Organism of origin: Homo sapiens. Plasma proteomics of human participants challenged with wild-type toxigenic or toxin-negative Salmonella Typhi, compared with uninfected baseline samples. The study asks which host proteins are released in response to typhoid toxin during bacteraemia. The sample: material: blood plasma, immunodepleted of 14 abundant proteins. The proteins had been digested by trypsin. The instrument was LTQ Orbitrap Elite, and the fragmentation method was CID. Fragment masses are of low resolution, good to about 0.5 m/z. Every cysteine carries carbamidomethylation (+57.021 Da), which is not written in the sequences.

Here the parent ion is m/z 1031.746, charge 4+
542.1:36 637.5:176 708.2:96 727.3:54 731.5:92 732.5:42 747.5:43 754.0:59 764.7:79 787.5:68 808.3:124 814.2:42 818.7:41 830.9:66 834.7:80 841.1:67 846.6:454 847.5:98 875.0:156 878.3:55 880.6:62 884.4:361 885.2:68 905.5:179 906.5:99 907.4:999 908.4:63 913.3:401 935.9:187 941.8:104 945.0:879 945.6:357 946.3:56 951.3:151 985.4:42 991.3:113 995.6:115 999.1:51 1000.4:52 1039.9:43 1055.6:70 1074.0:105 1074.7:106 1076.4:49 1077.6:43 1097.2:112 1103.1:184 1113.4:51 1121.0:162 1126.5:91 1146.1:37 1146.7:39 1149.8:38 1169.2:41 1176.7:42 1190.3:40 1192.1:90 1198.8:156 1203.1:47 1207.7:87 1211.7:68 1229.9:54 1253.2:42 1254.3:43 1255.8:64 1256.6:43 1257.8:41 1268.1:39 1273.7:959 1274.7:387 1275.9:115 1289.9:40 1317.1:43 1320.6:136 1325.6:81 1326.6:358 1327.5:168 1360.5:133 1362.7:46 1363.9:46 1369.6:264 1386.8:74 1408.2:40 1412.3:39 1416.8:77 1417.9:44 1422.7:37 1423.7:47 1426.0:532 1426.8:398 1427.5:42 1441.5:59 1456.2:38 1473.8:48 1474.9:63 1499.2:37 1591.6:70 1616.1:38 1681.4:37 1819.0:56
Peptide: IVACASYKPSREESSSGSSHAVMDISLPTGISANEEDLK isolated at M+1
Assignment confidence: 75%
Other possibilities: IVACASYKPSR[Deamidated]EESSSGSSHAVMDISLPTGISANEEDLK (prob. 5%); IVACASYKPSREESSSGSSHAVMDISLPTGISAN[Deamidated]EEDLK (prob. 5%); other (prob. 15%)
Species: Homo sapiens
Annotation for the leading candidate: [(1273.7, "y12"), (1426.0, "b27++"), (846.6, "b24+++"), (913.3, "b26+++"), (1274.7, "y12 iso1"), (884.4, "b25+++"), (1326.6, "b38+++"), (1369.6, "b26++ or y13-NH3"), (905.5, "y8 or b17++"), (637.5, "y12++"), (808.3, "b23+++"), (1074.0, "b31+++"), (731.5, "b21+++"), (1126.5, "b33+++"), (1207.7, "b35+++"), (1325.6, "b25++"), (1386.8, "y13"), (1211.7, "b23++"), (1362.7, "b12"), (1176.7, "y11"), (1616.1, "y31++"), (1146.1, "b22++")]